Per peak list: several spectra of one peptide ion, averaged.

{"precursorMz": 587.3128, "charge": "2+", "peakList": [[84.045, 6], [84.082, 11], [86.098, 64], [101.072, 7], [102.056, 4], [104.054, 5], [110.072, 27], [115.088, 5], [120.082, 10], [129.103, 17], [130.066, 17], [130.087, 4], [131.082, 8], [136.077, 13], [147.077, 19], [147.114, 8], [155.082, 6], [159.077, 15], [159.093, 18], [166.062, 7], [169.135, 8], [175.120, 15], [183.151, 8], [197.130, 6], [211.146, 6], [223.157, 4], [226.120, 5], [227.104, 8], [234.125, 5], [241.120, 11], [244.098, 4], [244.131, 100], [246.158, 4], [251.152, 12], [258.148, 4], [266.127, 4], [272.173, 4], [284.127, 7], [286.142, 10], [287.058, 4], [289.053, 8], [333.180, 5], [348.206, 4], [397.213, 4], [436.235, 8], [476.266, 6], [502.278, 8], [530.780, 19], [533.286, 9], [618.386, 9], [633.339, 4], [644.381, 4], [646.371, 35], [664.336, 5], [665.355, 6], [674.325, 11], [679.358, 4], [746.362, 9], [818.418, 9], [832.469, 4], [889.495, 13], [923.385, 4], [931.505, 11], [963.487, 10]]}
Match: LPGELTMVADK - near certain, 99%
PTMs: none; Formula: C51H88N12O17S; Calculated mass: 1172.6111 Da; Intensity explained: 41%; Residues the ladder does not order: G3-E4, T6-V8, A9-D10
Peaks accounted for:
244.131 y2-H2O
86.098 immonium L/I
530.780 y10++
129.103 y1-H2O
84.082 immonium K-NH3
286.142 internal-VAD
963.487 y9
147.114 y1
183.151 a2
284.127 internal-PGE
84.045 immonium E-H2O
211.146 b2
664.336 y6
104.054 immonium M
333.180 y3
130.087 y1-NH3
397.213 b4
102.056 immonium E

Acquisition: Material from Escherichia coli was analysed. These are HCD spectra.